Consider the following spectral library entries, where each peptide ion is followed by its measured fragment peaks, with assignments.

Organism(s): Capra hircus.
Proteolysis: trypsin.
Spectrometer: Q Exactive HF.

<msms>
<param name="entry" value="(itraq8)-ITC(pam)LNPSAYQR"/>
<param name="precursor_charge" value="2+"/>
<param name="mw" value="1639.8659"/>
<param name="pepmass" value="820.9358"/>
<peak_mz>110.071 136.076 139.086 141.092 145.101 147.059 147.109 149.117 157.097 158.093 159.104 175.119 201.183 203.184 205.190 221.194 256.130 286.152 304.225 305.208 390.298 418.292 466.244 501.329 519.345 537.278 693.383 704.341 721.363 806.468 818.385 835.406 920.518 948.495 1122.539 1179.570 1223.586 1336.668 1494.771 1500.771</peak_mz>
<h>11 22 11 34 13 11 42 11 10 11 14 50 26 34 16 15 13 17 22 26 18 60 11 12 10 10 12 27 57 11 12 37 26 21 35 13 100 88 18 9</h>
<label>"" "Y immonium" "" "" "" "" "" "" "" "y1-NH3" "" "y1" "" "" "" "" "int. PSA" "y2-NH3" "" "" "a1" "" "y3" "b2-H2O" "b2" "y4" "" "y6-NH3" "y6" "b4" "y7-NH3" "y7" "b5" "y8" "y9" "" "y10" "" "" ""</label>
</msms>
Probability: 90%

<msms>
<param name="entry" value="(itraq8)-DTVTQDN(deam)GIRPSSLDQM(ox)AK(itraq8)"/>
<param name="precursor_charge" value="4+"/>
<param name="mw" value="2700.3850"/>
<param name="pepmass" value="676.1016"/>
<peak_mz>101.071 133.061 139.087 141.091 145.101 147.109 149.116 195.076 201.182 203.183 205.190 219.192 221.194 223.201 230.114 244.093 259.075 303.198 305.208 390.222 420.236 451.314 477.254 503.274 521.282 522.356 592.359 602.343 605.390 620.352 669.392 703.382 721.406 826.443 895.462 941.472 952.978 964.484 1056.499 1079.511</peak_mz>
<h>51 14 17 16 21 28 13 21 56 42 26 48 34 21 13 14 12 18 31 12 99 100 15 35 85 97 20 15 16 58 13 28 16 42 16 25 47 20 15 17</h>
<label>"Q immonium" "" "" "" "" "" "" "" "" "" "" "" "" "" "int. TQ" "int. QD" "" "" "whole tag" "" "b1" "y1" "" "b2-H2O" "b2" "y2" "a3" "b3-H2O" "y3-CH4SO" "b3" "y3" "b4-H2O" "b4" "" "b14²⁺" "" "b15²⁺" "b6" "" "b7"</label>
</msms>
Probability: 95%

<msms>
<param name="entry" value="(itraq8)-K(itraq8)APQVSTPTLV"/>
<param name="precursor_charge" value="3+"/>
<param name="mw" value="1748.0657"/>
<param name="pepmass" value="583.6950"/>
<peak_mz>141.103 147.108 171.113 181.097 199.108 201.182 203.184 219.193 221.194 226.119 231.170 305.210 325.188 369.257 390.778 404.276 404.777 453.302 461.817 502.835 503.334 516.831 517.332 552.869 566.867 590.363 596.386 601.378 610.383 629.891 638.896 642.897 646.909 651.903 660.910 729.446 737.507 808.544 815.470 1033.664</peak_mz>
<h>8 9 15 21 12 15 5 13 6 16 11 8 6 32 9 5 64 6 7 4 29 9 100 24 36 6 5 32 20 7 6 12 5 19 8 4 18 15 4 4</h>
<label>"" "" "int. TP-CO" "int. TP-H2O" "int. TP" "" "" "" "" "int. PQ" "y2" "whole tag" "int. PQV" "b1²⁺" "" "" "b2²⁺" "b3²⁺" "" "" "" "" "b4²⁺" "" "b5²⁺" "" "" "b6-H2O²⁺" "b6²⁺" "" "" "" "" "b7-H2O²⁺" "b7²⁺" "" "b1" "b2" "" "b4"</label>
</msms>
Probability: 99%